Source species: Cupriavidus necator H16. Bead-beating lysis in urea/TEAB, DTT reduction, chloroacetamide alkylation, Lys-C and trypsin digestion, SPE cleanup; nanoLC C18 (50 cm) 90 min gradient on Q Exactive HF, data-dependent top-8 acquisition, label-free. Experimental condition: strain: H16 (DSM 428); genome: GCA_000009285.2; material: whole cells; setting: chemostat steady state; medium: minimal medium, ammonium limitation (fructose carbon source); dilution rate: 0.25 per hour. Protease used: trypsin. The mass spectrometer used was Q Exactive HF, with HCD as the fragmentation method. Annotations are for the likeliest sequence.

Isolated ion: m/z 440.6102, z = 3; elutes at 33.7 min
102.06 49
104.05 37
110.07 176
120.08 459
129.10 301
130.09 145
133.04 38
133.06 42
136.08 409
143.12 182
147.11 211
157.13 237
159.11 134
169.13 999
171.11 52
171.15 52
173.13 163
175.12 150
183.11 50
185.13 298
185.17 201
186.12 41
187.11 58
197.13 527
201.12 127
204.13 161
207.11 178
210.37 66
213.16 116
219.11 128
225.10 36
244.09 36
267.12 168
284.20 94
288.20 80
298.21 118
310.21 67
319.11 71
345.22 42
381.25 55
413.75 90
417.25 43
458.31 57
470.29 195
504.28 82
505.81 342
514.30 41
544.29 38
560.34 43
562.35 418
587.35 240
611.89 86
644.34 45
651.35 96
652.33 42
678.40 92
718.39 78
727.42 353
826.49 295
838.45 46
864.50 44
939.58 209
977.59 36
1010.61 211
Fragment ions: y1-H2O+ (129.10); y1-NH3+ (130.09); y1+ (147.11); internal-IA-CO (157.13); a2+ (169.13); internal-IA (185.13); internal-VI-CO (185.17); y2-H2O+ (186.12); y2-NH3+ (187.11); b2+ (197.13); y2+ (204.13); internal-VI (213.16); internal-VIA (284.20); internal-IAL (298.21); b3+ (310.21); b4+ (381.25); y8++ (413.75); y4+ (417.25); y9++ (470.29); y10++ (505.81); y5+ (514.30); y11++ (562.35); y12++ (611.89); y7+ (727.42); y8+ (826.49); y9+ (939.58); y10+ (1010.61)
Proposed peptides: {"PVIALVGRPNVGK": "90%"}
Molecular formula: C60H106N18O15
Monoisotopic mass: 1318.8085 Da
Error: +0.2 ppm
Intensity explained: 60%
Precursor neutral mass: 1318.809 Da
Likely also present: YMELAVR [z=2] - y1+ (175.12); y3+ (345.22); y4+ (458.31); y5+ (587.35); y6+ (718.39)